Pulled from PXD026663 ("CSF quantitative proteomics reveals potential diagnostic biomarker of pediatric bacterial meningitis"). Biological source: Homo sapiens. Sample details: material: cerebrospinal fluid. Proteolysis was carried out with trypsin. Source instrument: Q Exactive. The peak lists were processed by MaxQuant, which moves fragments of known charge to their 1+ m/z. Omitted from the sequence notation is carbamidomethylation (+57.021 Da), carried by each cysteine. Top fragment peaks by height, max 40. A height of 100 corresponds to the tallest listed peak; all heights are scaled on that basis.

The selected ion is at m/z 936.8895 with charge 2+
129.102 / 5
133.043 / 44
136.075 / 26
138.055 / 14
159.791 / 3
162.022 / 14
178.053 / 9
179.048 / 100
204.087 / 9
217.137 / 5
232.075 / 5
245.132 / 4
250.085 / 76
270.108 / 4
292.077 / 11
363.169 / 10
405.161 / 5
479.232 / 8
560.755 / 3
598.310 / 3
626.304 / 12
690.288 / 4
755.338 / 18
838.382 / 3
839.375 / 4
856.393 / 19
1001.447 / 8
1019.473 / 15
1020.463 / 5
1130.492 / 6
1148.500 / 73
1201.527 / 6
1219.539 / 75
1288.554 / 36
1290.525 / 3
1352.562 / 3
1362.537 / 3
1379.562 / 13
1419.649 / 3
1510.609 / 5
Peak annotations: y(1) +C = 179.048; y(2) +A = 250.085; y(3) +L = 363.169; b(4) = 479.232; b(5) +F = 626.304; b(6) +E = 755.338; b(7) +T = 856.393; b(9) +YE = 1148.500; b(10) +A = 1219.539; b(11) +C = 1379.562; b(11)++ = 690.288; b(12) +M = 1510.609; y(2)-H2O = 232.075; b(7)-H2O = 838.382; b(7)-NH3 = 839.375; b(8)-H2O = 1001.447; b(9)-H2O = 1130.492; b(10)-H2O = 1201.527; b(11)-NH3 = 1362.537; a(5) = 598.310; internal ML-CO = 217.137; internal ML = 245.132; internal CM = 292.077; internal CML = 405.161; Imm-C(cam) = 133.043; Imm-Y = 136.075
Proposed sequence: NLNHFETYEACMLAC (0.99)
Chemical formula: C79H117N21O26S3
Theoretical neutral mass: 1871.7641 Da
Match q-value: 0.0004
Organism: Homo sapiens
Stretches of unproven order: N1-H4, Y8-E9